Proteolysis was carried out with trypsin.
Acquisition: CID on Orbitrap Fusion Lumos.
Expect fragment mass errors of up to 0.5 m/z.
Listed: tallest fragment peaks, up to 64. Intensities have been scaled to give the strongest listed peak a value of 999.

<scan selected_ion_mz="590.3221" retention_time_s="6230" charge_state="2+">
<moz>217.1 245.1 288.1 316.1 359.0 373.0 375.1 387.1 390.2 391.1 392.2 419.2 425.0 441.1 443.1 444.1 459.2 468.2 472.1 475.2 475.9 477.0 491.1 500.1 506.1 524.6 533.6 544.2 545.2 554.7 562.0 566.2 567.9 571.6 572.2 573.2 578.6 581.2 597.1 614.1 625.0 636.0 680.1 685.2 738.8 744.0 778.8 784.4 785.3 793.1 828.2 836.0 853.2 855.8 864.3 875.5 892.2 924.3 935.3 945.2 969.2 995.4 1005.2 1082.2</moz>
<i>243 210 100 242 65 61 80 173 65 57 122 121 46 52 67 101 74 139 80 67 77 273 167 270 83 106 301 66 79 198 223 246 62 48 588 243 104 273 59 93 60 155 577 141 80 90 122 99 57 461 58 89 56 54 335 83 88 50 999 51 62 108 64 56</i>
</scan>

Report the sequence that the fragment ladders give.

Neutral precursor mass: 1178.630 Da, from m/z 590.3221 at charge 2+.

y fragments, read from the C-terminus, starting with one water and one proton (19.018):
y 419.2: +400.2 = a stretch of undetermined residues
y 566.2: +147.0 = F
y 680.1: +113.9 = N
y 793.1: +113.0 = L/I
y 864.3: +71.2 = A
y 935.3: +71.0 = A
Difference between MH+ and the last y ion: 244.3 = a gap consistent with D + E, or F + P, or L/I + M, or M(+15.99) + P

From the N-terminus, the b series, with one proton (1.007) as its origin:
b2 245.1: +244.1 = a gap consistent with D + E, or F + P, or L/I + M, or M(+15.99) + P
b3 316.1: +71.0 = A
b4 387.1: +71.0 = A
b5 500.1: +113.0 = L/I
b6 614.1: +114.0 = N
b8 892.2: +278.1 = a gap consistent with D + Y, or F + M, or M + M(+15.99)
b9 1005.2: +113.0 = L/I
Going from the last b ion to the whole peptide (MH+ minus water): 156.4 = R

Given the precursor mass, the b ion at 892.2 and the y ion at 419.2 break bonds that are 130.8 apart: M

What the steps support is {244.1}AALNFMLR; they leave the rest open. L is written for L/I.

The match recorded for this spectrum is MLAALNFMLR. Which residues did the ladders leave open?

Gap 244.1 -> ML (244.125)
Whole peptide: calculated 1178.630 Da, measured 1178.630.

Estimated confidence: 99%
Marked peaks: 935.3: y8+; 680.1: y5+; 793.1: y6+; 864.3: y7+; 581.2: precursor-H2O++; 500.1: b5+; 566.2: y4+; 217.1: a2+; 316.1: b3+; 245.1: b2+; 387.1: b4+; 468.2: y8++; 419.2: y3+; 288.1: y2+ or a3+; 614.1: b6+; 892.2: b8+; 359.0: a4+; 1005.2: b9+; 597.1: b6-NH3+